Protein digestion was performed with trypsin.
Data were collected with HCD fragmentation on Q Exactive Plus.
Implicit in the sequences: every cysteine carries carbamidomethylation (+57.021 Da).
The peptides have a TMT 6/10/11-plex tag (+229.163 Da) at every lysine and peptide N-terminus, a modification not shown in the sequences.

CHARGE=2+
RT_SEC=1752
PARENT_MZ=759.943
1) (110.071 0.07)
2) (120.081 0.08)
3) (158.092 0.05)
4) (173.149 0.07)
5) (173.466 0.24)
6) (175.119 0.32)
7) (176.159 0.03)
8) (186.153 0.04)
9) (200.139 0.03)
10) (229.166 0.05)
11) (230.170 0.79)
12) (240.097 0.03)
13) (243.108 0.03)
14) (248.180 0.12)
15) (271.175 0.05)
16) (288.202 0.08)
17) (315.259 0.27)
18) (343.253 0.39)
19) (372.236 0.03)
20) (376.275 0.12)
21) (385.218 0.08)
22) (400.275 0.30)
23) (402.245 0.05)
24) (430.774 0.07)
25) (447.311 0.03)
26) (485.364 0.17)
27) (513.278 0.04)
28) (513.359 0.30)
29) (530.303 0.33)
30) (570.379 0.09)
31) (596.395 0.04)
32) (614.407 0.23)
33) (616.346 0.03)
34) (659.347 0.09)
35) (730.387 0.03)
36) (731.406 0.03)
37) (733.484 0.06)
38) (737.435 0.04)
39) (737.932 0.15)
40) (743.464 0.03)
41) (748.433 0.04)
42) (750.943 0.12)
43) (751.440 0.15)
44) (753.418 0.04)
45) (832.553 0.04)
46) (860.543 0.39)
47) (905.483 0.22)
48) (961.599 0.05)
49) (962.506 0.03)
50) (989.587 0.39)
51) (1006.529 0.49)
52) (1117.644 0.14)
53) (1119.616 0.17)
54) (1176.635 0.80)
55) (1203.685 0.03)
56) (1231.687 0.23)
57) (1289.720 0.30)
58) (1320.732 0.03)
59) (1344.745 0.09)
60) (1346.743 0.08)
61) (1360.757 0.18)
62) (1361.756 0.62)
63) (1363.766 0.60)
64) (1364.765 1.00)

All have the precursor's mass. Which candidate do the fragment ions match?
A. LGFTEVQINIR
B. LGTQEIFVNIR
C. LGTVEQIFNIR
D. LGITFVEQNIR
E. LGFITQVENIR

D. In terms of matched b and y ions, the counts are 9 for A, 9 for B, 9 for C, 17 for D and 9 for E.

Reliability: 0.99
Marked peaks:
| m/z | ion |
|---|---|
| 120.081 | imm. F |
| 158.092 | y1-NH3 |
| 175.119 | y1 |
| 230.170 | whole tag |
| 243.108 | QN internal |
| 271.175 | y2-NH3 |
| 288.202 | y2 |
| 315.259 | a1 |
| 343.253 | b1 |
| 385.218 | y3-NH3 |
| 400.275 | b2 |
| 402.245 | y3 |
| 485.364 | a3 |
| 513.278 | y4-NH3 |
| 513.359 | b3 |
| 530.303 | y4 |
| 596.395 | b4-H2O |
| 614.407 | b4 |
| 659.347 | y5 |
| 743.464 | b5-H2O |
| 750.943 | prec-H2O(2+) |
| 751.440 | prec-H2O(2+)+i |
| 832.553 | a6 |
| 860.543 | b6 |
| 905.483 | y7 |
| 989.587 | b7 |
| 1006.529 | y8 |
| 1117.644 | b8 |
| 1119.616 | y9 |
| 1176.635 | y10 |
| 1203.685 | a9 |
| 1231.687 | b9 |